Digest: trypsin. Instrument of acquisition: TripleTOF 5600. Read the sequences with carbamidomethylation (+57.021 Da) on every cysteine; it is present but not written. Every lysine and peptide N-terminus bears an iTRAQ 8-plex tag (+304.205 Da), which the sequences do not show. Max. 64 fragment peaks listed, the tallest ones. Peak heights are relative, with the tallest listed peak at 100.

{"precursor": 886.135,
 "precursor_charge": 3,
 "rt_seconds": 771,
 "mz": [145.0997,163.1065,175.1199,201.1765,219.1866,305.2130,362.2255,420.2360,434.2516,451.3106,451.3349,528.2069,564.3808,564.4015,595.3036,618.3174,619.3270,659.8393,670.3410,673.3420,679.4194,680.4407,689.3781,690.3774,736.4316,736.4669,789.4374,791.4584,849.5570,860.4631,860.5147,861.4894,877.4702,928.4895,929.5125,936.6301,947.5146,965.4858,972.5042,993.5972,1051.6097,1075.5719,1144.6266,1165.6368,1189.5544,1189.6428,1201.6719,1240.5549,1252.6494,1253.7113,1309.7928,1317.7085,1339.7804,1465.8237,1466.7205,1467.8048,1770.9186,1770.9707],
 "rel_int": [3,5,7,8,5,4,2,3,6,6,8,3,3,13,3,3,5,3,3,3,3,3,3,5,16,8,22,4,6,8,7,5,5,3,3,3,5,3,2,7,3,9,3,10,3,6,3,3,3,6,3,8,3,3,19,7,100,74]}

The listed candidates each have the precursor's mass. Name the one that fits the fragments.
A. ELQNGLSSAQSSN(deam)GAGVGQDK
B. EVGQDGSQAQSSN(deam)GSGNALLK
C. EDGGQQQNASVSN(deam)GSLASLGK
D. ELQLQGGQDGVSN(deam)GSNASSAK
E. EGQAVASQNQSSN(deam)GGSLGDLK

Answer: E
b and y ions matched to peaks: 4 for A, 3 for B, 2 for C, 2 for D and 14 for E.

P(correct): 90%
Fragment ions:
451.3106 → y1
564.4015 → y2
679.4194 → y3
736.4316 → y4
993.5972 → y7
1165.6368 → y9
1252.6494 → y10
670.3410 → y11^2
434.2516 → b1
619.3270 → b3
690.3774 → b4
789.4374 → b5
860.4631 → b6
947.5146 → b7
1075.5719 → b8
618.3174 → y10-NH3^2
673.3420 → b4-NH3
929.5125 → b7-H2O
305.2130 → whole tag